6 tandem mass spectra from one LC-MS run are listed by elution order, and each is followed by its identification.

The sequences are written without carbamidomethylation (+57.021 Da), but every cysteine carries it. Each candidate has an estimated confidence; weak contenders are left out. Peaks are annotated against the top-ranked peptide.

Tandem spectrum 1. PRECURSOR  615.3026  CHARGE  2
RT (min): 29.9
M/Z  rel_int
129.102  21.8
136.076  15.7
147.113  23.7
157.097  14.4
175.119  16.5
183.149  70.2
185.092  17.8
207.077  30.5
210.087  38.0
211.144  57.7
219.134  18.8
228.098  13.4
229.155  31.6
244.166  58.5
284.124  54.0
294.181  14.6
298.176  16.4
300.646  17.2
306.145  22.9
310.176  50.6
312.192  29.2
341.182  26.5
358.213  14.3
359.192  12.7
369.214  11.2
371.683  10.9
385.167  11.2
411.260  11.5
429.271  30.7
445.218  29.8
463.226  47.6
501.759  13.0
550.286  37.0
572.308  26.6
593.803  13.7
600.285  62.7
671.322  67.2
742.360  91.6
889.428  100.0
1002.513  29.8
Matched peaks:
  175.119 y1 +R
  463.226 y5
  600.285 y6 +H
  300.646 y6++
  671.322 y7 +A
  742.360 y8 +A
  371.683 y8++
  889.428 y9 +F
  445.218 y9++
  1002.513 y10 +L
  501.759 y10++
  550.286 y11++ +P
  228.098 b2 +[Carbamyl]-SP
  341.182 b3 +L
  210.087 b2-H2O
  183.149 internal PL-CO
  211.144 internal PL
  358.213 internal PLF
Potential peptides:
* [Carbamyl]-SPLFAAHGGSSR (confidence 0.99)

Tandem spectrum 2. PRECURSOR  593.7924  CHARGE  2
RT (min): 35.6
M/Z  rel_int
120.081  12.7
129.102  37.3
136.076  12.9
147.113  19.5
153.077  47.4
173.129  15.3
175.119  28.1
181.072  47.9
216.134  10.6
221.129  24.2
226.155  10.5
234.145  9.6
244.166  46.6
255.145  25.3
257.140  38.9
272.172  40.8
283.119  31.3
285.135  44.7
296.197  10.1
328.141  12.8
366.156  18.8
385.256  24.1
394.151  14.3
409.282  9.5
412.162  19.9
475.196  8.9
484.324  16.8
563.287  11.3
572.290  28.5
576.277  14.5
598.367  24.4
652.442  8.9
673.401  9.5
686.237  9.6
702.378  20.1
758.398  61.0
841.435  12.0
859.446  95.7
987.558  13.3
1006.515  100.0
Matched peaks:
  175.119 y1 +R
  272.172 y2 +P
  385.256 y3 +L
  484.324 y4 +V
  598.367 y5 +N
  758.398 y6 +C
  859.446 y7 +T
  1006.515 y8 +F
  181.072 b1 +[Carbamyl]-H
  328.141 b2 +F
  255.145 y2-NH3
  841.435 y7-H2O
  686.237 b5-NH3
  153.077 a1
  475.196 internal TCNV
  120.081 imm. F
Potential peptides:
* [Carbamyl]-HFTCNVLPR (confidence 0.99)

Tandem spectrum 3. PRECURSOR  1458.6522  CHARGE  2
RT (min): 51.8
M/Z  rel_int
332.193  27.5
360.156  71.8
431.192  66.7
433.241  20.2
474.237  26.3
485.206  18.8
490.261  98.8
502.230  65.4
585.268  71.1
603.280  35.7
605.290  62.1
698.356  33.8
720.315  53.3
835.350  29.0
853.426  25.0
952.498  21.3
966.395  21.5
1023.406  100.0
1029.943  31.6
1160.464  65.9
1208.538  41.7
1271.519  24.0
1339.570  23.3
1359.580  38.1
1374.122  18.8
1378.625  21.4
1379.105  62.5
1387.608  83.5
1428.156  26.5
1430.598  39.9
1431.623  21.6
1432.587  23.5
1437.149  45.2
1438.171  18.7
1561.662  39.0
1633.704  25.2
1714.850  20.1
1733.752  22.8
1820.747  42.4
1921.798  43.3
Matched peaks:
  332.193 y3 +GQK
  433.241 y4 +T
  490.261 y5 +G
  605.290 y6 +D
  720.315 y7 +D
  835.350 y8 +D
  966.395 y9 +M
  1023.406 y10 +G
  1160.464 y11 +H
  1359.580 y13 +AQ
  1430.598 y14 +A
  1561.662 y15 +M
  1733.752 y17 +TA
  1820.747 y18 +S
  1921.798 y19 +T
  1029.943 y20++ +H
  1387.608 y27++
  502.230 b4
  1271.519 y12-NH3
  1378.625 y27-H2O++
  1379.105 y27-NH3++
  474.237 a4
  360.156 internal PFD
  431.192 internal PFDA
  603.280 internal PFDAAT
Potential peptides:
* [Carbamyl]-VPFDAATLHTSTAMAAQHGMDDDGTGQK (confidence 0.99)

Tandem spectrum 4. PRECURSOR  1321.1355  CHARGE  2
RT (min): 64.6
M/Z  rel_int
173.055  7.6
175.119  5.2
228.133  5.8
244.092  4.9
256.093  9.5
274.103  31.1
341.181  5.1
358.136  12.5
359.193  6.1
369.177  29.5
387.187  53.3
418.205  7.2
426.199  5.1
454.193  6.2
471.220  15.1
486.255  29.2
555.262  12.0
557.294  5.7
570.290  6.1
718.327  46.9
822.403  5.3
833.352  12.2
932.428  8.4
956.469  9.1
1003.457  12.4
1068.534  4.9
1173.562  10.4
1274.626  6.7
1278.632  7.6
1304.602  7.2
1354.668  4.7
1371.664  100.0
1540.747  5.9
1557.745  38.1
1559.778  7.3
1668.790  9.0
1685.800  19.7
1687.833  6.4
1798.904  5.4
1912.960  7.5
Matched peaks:
  175.119 y1 +R
  418.205 y3 +NE
  555.262 y4 +H
  718.327 y5 +Y
  833.352 y6 +D
  932.428 y7 +V
  1003.457 y8 +A
  1173.562 y10 +GL
  1274.626 y11 +T
  1371.664 y12 +P
  1557.745 y13 +W
  1685.800 y14 +Q
  1798.904 y15 +I
  173.055 b1 +[Carbamyl]-E
  274.103 b2 +T
  387.187 b3 +L
  486.255 b4 +V
  956.469 b8
  1668.790 y14-NH3
  256.093 b2-H2O
  369.177 b3-H2O
  359.193 a3
  228.133 internal VQ
  244.092 internal QD
  358.136 internal QDN
  471.220 internal QDNI
Potential peptides:
* [Carbamyl]-ETLVQDNIQWPTGLAVDYHNER (confidence 0.99)

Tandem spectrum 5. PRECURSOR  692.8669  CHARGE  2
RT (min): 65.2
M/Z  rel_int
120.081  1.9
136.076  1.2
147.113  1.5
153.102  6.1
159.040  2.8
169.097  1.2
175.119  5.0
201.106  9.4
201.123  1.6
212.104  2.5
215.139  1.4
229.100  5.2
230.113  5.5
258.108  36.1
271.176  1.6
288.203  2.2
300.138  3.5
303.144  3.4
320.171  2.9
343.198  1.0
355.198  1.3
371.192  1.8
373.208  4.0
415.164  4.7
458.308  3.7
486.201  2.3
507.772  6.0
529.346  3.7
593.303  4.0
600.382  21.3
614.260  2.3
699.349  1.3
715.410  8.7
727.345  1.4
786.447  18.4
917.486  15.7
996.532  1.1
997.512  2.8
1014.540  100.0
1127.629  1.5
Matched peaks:
  175.119 y1 +R
  288.203 y2 +I
  458.308 y4 +GI
  529.346 y5 +A
  600.382 y6 +A
  715.410 y7 +D
  786.447 y8 +A
  917.486 y9 +M
  1014.540 y10 +P
  507.772 y10++
  1127.629 y11 +I
  159.040 b1 +[Carbamyl]-D
  258.108 b2 +V
  371.192 b3 +I
  271.176 y2-NH3
  996.532 y10-H2O
  997.512 y10-NH3
  230.113 a2
  343.198 a3
  201.106 internal PM-CO
  229.100 internal PM
  300.138 internal PMA
  415.164 internal PMAD
  486.201 internal PMADA
Potential peptides:
* [Carbamyl]-DVIPMADAAGIIR (confidence 0.99)

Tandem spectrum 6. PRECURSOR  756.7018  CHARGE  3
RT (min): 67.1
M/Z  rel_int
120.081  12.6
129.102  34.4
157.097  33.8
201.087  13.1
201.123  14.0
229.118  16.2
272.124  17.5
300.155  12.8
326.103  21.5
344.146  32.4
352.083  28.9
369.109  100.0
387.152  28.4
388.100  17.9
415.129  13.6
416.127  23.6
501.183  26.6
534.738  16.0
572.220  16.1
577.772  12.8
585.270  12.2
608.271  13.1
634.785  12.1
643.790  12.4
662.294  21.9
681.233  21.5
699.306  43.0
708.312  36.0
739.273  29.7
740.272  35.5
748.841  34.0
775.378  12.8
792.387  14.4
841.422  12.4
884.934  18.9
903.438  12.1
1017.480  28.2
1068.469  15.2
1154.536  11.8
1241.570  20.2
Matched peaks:
  662.294 y5
  775.378 y6 +L
  903.438 y7 +Q
  1017.480 y8 +N
  1154.536 y9 +H
  577.772 y9++
  1241.570 y10 +S
  841.422 y14++
  884.934 y15++ +S
  157.097 b1 +[Carbamyl]-L
  272.124 b2 +D
  387.152 b3 +D
  129.102 a1
  344.146 internal DDL
Potential peptides:
* [Carbamyl]-LDDLSVLDLSHNQLTECPR (confidence 0.99)

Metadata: The sample was obtained from Homo sapiens. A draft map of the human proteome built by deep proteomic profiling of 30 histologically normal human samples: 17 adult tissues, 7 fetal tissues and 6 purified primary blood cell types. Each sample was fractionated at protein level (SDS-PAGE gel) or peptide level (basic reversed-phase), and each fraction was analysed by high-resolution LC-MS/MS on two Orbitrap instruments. Conditions of this sample: clinical group: histologically normal; time: adult; material: monocytes; extract: basic reversed-phase peptide fractionation; method: basic reversed-phase fractionation, LTQ Orbitrap Elite; fraction: 14. The proteins underwent trypsin digestion. Spectra were acquired by HCD fragmentation.